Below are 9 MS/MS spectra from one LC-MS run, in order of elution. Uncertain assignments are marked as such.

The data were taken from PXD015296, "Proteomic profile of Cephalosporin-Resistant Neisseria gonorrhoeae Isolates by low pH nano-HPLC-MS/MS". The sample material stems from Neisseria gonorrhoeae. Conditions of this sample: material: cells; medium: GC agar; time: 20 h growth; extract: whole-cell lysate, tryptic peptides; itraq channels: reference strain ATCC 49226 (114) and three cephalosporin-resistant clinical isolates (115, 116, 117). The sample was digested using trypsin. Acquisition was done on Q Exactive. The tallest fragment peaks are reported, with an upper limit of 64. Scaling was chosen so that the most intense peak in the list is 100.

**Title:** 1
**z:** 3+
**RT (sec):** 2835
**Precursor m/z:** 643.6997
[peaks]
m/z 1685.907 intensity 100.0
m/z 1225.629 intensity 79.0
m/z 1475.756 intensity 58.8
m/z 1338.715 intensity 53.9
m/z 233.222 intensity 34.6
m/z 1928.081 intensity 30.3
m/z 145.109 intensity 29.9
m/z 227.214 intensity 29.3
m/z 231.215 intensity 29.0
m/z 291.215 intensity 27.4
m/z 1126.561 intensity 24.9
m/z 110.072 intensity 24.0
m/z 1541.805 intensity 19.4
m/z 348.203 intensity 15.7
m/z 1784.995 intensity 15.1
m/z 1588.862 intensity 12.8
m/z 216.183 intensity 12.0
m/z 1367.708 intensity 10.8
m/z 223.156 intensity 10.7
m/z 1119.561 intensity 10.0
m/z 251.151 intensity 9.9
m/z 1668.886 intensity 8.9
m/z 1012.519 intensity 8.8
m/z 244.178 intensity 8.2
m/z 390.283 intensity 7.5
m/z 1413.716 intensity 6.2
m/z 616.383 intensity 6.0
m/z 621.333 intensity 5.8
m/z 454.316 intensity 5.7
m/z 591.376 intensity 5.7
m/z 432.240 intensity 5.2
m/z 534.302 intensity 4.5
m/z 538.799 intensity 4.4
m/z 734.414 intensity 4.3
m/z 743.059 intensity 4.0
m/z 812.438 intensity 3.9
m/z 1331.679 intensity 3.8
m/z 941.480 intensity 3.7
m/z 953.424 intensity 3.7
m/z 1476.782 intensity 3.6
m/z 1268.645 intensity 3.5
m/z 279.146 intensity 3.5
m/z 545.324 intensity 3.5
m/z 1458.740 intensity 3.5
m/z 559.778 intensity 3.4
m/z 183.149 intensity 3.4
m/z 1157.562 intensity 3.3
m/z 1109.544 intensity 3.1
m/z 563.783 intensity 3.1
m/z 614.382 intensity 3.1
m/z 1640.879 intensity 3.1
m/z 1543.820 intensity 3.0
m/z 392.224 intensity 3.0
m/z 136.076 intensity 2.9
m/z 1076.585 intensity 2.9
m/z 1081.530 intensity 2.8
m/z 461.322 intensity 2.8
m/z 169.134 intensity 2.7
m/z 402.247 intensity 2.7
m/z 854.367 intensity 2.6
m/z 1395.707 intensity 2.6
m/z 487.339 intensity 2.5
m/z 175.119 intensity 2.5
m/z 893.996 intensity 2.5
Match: (itraq4)-VPLHIVNAENSQAVK(itraq4) + a sodium ion in place of a proton (+21.982 Da) (site open), probability 0.90
Species: Neisseria gonorrhoeae
Peak labels:
110.07 → immonium H
145.11 → tag ion
216.18 → a(1)
223.16 → internal LH-CO
244.18 → b(1)
251.15 → internal LH
291.22 → y(1)
348.20 → internal PLH
390.28 → y(2)
454.32 → b(3)
461.32 → y(3)
563.78 → y(9)^2
591.38 → b(4)
941.48 → y(7)
1012.52 → y(8)
1109.54 → y(9)-NH3
1126.56 → y(9)
1225.63 → y(10)
1338.72 → y(11)
1458.74 → y(12)-NH3
1588.86 → y(13)
1668.89 → y(14)-NH3
1685.91 → y(14)

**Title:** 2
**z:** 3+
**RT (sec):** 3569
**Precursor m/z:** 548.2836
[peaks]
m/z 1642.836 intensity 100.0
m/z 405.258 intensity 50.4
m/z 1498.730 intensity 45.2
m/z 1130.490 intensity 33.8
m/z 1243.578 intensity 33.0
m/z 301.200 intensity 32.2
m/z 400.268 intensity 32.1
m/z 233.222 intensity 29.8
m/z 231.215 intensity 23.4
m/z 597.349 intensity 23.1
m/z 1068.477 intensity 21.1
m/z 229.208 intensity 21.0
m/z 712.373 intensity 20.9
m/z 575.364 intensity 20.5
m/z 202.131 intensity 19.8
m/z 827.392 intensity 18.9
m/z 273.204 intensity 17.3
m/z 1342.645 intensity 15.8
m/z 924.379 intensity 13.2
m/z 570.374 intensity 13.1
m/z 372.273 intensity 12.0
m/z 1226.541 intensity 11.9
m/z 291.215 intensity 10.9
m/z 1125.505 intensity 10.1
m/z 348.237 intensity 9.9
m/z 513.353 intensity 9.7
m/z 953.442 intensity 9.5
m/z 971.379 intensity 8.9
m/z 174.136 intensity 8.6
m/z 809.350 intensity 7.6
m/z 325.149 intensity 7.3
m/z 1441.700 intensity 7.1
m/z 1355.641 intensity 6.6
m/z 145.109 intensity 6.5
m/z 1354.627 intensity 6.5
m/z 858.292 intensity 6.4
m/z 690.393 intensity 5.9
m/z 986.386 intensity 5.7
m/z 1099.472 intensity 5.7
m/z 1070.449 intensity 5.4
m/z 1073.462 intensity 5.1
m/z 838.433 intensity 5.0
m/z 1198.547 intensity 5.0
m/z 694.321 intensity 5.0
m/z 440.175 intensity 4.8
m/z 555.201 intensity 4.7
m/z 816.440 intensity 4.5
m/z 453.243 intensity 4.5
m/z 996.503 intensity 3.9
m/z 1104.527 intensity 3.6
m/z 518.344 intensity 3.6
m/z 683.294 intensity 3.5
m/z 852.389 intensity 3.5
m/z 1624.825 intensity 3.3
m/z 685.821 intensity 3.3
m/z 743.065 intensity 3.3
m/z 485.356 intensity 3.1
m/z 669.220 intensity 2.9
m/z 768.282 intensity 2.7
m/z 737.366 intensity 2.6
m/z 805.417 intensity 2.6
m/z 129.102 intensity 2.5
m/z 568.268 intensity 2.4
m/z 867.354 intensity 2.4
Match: not identified

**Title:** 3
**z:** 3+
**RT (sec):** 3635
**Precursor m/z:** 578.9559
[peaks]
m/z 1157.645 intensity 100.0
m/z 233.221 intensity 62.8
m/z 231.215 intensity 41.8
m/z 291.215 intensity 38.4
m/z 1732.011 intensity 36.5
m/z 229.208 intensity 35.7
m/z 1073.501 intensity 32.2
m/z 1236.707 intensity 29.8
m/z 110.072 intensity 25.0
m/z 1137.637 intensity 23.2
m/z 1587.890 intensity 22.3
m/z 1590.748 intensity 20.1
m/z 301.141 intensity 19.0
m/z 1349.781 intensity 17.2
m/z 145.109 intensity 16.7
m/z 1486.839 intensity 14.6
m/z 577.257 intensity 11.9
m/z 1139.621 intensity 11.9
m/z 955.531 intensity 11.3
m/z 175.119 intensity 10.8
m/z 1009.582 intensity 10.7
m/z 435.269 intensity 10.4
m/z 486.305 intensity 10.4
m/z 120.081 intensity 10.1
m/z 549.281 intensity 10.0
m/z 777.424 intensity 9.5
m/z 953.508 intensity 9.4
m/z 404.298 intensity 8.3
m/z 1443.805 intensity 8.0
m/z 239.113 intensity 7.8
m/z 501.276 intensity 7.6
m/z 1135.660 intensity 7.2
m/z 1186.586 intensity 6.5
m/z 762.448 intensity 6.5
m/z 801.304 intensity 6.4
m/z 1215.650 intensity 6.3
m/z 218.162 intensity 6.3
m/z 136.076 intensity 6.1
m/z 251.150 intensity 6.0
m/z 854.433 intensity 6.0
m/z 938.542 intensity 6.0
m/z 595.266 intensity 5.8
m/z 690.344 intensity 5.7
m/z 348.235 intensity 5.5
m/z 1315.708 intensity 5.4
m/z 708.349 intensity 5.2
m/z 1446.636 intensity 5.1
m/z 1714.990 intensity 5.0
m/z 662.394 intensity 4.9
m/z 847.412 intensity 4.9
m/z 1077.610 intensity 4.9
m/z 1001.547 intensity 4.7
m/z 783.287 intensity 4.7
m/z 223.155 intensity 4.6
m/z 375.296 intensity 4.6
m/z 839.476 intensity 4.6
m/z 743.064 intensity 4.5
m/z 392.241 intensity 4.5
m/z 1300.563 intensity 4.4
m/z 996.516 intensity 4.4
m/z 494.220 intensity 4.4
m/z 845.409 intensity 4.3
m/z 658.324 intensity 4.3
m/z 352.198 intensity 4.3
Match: (itraq4)-AGFEIPAANEYDK(itraq4) with a sodium ion in place of a proton (+21.982 Da); the site is not settled, probability 0.25; none of these, probability 0.75
Peak labels:
120.08 → immonium F
136.08 → immonium Y
145.11 → tag ion
291.22 → y(1)
392.24 → a(3)
549.28 → b(4)
658.32 → y(10)^2
1073.50 → y(8)
1186.59 → y(9)

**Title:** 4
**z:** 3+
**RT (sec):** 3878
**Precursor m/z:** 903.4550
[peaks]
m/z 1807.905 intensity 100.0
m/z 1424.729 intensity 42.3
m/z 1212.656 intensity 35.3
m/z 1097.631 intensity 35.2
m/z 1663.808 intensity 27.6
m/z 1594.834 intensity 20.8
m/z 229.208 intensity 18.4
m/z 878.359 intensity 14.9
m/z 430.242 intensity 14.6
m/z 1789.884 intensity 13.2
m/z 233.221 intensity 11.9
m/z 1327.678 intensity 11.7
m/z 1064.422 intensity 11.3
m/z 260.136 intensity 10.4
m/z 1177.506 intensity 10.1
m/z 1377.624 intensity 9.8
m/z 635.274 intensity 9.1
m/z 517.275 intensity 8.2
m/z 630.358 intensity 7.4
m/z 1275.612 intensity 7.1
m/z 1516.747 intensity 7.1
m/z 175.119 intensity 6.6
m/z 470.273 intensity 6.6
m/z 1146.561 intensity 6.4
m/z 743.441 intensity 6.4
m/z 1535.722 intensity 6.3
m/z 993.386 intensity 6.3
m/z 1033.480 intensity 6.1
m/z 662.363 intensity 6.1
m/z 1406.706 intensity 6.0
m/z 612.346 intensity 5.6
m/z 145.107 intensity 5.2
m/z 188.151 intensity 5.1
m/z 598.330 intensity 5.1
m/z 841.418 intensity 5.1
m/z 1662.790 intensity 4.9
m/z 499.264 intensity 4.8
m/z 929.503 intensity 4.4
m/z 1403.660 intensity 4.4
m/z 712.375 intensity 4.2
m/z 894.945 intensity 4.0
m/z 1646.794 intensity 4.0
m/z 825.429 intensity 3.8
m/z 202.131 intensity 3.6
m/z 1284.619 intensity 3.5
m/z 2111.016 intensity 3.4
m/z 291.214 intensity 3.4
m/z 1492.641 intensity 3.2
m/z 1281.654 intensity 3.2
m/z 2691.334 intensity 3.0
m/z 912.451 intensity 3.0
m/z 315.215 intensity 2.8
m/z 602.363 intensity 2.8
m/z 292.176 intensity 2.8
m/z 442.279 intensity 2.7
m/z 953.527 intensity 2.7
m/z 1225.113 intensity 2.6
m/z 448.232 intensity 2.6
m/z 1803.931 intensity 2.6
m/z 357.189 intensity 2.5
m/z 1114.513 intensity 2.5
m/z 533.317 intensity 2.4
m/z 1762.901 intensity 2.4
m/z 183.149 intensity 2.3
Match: (itraq4)-DPIQNEASNGLPN(deam)DK(itraq4)YTIAMAR via the M+1 peak, probability 0.90
Chemical formula: C110[13C]6H187N31[15N]2O39S | Theoretical neutral mass: 2706.3527 Da
Peak labels:
175.12 → y(1)
260.14 → b(1)
357.19 → b(2)
442.28 → a(3)
448.23 → y(4)
470.27 → b(3)
598.33 → b(4)
662.36 → y(6)
712.38 → b(5)
825.43 → y(7)
841.42 → b(6)
912.45 → b(7)
1097.63 → y(8)
1212.66 → y(9)
1327.68 → y(10)
1424.73 → y(11)
1594.83 → y(13)

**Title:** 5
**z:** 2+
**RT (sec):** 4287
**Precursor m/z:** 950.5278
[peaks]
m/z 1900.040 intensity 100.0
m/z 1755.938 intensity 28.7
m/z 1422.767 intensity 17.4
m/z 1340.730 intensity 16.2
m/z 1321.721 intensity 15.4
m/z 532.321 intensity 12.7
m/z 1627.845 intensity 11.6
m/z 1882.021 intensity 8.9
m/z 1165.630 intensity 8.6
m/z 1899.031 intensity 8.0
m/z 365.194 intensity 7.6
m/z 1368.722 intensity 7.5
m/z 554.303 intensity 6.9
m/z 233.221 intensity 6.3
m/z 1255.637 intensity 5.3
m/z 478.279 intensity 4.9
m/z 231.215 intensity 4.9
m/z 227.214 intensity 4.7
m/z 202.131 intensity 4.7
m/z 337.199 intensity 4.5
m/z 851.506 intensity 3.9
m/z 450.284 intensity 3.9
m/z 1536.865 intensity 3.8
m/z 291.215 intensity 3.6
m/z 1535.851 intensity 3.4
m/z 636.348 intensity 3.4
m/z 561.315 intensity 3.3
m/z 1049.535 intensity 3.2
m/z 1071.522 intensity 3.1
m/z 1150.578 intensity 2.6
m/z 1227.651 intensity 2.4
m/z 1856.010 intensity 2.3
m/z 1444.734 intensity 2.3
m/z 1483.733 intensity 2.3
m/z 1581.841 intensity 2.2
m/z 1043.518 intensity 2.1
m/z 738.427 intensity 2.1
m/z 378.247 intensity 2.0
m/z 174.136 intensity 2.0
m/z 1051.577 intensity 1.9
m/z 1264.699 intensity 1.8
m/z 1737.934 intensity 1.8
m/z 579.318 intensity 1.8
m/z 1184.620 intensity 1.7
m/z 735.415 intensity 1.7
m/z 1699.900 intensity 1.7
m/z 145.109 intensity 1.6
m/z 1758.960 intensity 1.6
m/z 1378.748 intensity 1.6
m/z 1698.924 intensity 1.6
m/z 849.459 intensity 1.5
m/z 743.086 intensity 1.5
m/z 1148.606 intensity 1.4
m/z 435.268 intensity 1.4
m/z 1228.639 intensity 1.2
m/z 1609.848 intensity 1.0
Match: no confident match

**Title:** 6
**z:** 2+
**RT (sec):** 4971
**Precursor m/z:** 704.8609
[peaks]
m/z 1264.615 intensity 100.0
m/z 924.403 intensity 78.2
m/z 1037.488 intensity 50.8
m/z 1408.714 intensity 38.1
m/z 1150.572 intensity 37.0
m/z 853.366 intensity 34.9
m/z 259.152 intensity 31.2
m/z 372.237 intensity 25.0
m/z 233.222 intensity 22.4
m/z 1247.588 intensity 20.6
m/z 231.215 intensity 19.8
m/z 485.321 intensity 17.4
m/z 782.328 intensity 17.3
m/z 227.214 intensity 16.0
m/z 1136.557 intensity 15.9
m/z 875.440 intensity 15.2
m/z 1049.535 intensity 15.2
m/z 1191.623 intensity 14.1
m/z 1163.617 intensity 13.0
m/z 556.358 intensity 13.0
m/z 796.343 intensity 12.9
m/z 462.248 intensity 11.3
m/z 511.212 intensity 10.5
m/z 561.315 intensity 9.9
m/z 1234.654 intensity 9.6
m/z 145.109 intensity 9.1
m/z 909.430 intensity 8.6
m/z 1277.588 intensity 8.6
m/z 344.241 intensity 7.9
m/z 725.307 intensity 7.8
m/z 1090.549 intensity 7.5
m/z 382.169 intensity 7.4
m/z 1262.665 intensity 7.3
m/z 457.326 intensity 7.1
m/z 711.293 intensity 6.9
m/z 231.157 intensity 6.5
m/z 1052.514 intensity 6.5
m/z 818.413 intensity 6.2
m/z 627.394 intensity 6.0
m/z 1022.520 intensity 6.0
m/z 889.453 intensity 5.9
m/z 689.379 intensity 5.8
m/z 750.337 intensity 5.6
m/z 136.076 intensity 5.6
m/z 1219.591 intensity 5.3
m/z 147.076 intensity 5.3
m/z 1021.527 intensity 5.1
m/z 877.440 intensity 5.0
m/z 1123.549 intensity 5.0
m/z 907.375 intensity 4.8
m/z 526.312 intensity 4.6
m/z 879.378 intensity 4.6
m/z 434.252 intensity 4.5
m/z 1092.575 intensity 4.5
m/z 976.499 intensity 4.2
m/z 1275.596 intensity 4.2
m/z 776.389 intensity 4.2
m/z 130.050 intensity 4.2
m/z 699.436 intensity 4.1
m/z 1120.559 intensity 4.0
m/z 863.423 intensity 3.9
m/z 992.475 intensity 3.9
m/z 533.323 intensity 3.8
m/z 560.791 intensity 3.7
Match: (itraq4)-NLLAAAAEEAAAQ plus a sodium ion in place of a proton (+21.982 Da), site not determined, probability 0.90
Species: Neisseria gonorrhoeae
Peak labels:
130.05 → y(1)-NH3
145.11 → tag ion
147.08 → y(1)
231.16 → a(1)
259.15 → b(1)
344.24 → a(2)
372.24 → b(2)
457.33 → a(3)
485.32 → b(3)
556.36 → b(4)
627.39 → b(5)
711.29 → y(7)
782.33 → y(8)
853.37 → y(9)
907.38 → y(10)-NH3
924.40 → y(10)
1037.49 → y(11)
1049.54 → b(9)
1150.57 → y(12)
1408.71 → parent

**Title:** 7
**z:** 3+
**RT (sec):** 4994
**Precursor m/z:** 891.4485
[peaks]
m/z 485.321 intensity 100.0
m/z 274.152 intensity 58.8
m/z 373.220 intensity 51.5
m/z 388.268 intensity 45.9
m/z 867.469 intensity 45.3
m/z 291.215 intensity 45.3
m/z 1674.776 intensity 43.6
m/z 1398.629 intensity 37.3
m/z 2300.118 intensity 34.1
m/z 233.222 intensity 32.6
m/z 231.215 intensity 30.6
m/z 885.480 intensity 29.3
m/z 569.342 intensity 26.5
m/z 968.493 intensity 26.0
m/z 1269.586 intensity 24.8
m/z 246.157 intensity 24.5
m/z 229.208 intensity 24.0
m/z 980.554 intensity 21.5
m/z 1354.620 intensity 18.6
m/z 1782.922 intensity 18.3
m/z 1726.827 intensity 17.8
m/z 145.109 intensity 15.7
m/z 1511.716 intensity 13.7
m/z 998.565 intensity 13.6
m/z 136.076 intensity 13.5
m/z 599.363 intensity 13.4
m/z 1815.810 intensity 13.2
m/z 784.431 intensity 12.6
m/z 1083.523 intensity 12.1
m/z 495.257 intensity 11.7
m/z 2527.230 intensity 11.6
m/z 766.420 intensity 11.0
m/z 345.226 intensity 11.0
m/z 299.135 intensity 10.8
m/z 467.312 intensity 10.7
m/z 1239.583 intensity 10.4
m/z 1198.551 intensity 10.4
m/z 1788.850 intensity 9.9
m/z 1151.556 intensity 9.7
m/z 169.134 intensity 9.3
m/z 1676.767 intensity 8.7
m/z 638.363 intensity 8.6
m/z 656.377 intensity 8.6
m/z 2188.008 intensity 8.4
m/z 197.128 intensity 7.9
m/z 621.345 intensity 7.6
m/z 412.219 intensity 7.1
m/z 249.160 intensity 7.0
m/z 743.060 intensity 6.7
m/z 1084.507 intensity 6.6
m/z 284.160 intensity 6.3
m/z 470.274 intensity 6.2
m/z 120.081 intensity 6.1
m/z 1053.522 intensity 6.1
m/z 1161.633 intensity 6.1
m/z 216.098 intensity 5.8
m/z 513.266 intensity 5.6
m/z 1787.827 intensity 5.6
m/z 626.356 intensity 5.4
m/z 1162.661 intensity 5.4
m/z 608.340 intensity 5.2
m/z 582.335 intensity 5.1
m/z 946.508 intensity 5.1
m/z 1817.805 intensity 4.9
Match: (itraq4)-EVPVSQTIYIEADDFAENPPK(itraq4), carrying a sodium ion in place of a proton (+21.982 Da) at an undetermined site, probability 0.90
Species: Neisseria gonorrhoeae
Peak labels:
120.08 → immonium F
136.08 → immonium Y
145.11 → tag ion
169.13 → internal VP-CO
197.13 → internal VP
216.10 → internal SQ
246.16 → a(1)
274.15 → b(1)
284.16 → internal PVS
291.22 → y(1)
345.23 → a(2)
373.22 → b(2)
388.27 → y(2)
412.22 → internal PVSQ
467.31 → y(3)-H2O
470.27 → b(3)
485.32 → y(3)
513.27 → internal PVSQT
569.34 → b(4)
582.34 → y(4)-NH3
599.36 → y(4)
638.36 → b(5)-H2O
656.38 → b(5)
766.42 → b(6)-H2O
784.43 → b(6)
867.47 → b(7)-H2O
885.48 → b(7)
946.51 → y(7)
980.55 → b(8)-H2O
998.57 → b(8)
1161.63 → b(9)
1198.55 → y(9)
1269.59 → y(10)
1398.63 → y(11)
1511.72 → y(12)
1674.78 → y(13)
1726.83 → b(14)
2188.01 → b(18)
2300.12 → y(19)

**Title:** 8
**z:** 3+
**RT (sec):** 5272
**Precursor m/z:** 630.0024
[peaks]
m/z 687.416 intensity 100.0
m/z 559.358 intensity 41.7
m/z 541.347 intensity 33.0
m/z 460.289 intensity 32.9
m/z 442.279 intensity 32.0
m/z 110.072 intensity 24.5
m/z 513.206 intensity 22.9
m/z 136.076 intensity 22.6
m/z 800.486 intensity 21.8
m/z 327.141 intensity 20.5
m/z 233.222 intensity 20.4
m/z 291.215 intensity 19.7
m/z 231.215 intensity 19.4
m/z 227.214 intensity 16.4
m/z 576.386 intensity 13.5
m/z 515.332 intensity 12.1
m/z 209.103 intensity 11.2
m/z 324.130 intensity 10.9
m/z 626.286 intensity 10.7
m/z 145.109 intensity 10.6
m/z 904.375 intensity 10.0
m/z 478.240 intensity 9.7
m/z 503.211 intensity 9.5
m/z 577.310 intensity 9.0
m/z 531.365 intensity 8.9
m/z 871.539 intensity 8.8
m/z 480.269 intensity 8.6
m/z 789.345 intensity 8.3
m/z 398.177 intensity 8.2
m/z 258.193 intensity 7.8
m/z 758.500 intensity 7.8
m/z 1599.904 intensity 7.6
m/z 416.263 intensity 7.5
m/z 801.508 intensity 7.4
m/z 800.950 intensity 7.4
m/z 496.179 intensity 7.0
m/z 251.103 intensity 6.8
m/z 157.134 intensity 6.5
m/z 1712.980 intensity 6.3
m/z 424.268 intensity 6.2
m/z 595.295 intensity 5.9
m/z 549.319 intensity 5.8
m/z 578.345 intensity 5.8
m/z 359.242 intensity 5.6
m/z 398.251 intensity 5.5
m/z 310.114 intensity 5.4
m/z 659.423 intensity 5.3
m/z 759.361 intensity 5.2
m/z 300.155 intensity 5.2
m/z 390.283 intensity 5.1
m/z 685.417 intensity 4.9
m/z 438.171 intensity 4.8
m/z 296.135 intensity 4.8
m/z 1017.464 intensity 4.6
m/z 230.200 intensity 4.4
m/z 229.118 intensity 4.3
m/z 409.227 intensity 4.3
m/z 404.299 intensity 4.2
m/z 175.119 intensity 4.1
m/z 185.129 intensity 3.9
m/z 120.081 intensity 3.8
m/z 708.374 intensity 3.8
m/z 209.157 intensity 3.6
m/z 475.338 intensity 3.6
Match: (itraq4)-ITTVQLAIDYIN(deam)AHNG, probability 0.98
Chemical formula: C81[13C]3H134N21[15N]O27 | Theoretical neutral mass: 1886.9860 Da | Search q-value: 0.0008 | Species: Neisseria gonorrhoeae
Peak labels:
110.07 → immonium H
136.08 → immonium Y
145.11 → tag ion
157.13 → internal LA-CO
185.13 → internal LA
209.10 → internal AH
229.12 → internal ID
230.20 → a(1)
258.19 → b(1)
300.16 → internal AID
310.11 → y(3)-NH3
324.13 → internal N(deam)AH
327.14 → y(3)
359.24 → b(2)
398.18 → y(4)
438.17 → internal N(deam)AHN
442.28 → b(3)-H2O
460.29 → b(3)
496.18 → y(5)-NH3
513.21 → y(5)
531.37 → a(4)
541.35 → b(4)-H2O
559.36 → b(4)
626.29 → y(6)
659.42 → a(5)
687.42 → b(5)
789.35 → y(7)
871.54 → b(7)
904.38 → y(8)
1017.46 → y(9)

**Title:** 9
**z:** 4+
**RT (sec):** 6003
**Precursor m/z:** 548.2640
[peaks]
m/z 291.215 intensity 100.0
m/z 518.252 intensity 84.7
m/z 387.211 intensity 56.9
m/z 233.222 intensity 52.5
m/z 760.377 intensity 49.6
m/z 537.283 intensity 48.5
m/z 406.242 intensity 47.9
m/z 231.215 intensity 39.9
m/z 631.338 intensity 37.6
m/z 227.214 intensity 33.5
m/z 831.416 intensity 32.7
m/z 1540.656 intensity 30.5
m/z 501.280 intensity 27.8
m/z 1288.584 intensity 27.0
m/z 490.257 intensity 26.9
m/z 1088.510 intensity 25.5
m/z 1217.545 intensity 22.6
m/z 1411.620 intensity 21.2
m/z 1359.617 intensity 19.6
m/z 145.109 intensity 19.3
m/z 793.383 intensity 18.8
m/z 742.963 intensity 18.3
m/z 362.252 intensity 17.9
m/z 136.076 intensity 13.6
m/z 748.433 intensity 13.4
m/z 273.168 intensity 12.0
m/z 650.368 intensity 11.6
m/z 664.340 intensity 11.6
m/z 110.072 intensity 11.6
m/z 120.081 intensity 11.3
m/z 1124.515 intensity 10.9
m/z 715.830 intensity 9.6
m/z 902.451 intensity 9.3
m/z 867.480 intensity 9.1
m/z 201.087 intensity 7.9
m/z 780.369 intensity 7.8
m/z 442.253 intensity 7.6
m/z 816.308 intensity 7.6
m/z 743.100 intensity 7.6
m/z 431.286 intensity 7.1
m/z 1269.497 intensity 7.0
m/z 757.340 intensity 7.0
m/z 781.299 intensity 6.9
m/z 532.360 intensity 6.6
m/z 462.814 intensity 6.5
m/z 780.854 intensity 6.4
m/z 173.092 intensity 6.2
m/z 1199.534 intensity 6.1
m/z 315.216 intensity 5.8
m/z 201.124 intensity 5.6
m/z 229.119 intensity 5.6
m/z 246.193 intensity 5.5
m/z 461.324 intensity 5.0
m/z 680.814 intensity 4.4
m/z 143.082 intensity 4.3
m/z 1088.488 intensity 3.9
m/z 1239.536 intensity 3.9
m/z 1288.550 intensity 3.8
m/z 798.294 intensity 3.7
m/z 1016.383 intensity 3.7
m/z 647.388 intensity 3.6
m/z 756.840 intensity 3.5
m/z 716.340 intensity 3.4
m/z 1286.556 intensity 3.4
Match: (itraq4)-QNMIEAAAEASEELMDK(itraq4), carrying a sodium ion in place of a proton (+21.982 Da) at an undetermined site, probability 0.90
Species: Neisseria gonorrhoeae
Peak labels:
143.08 → internal AA
145.11 → tag ion
173.09 → internal EA-CO
201.09 → internal EA
273.17 → b(1)
291.22 → y(1)
387.21 → b(2)
406.24 → y(2)
490.26 → a(3)
518.25 → b(3)
537.28 → y(3)
631.34 → b(4)
650.37 → y(4)
715.83 → y(12)^2
760.38 → b(5)
831.42 → b(6)
902.45 → b(7)
1088.51 → y(8)
1199.53 → y(9)-H2O
1217.55 → y(9)
1288.58 → y(10)
1359.62 → y(11)
1411.62 → b(12)
1540.66 → b(13)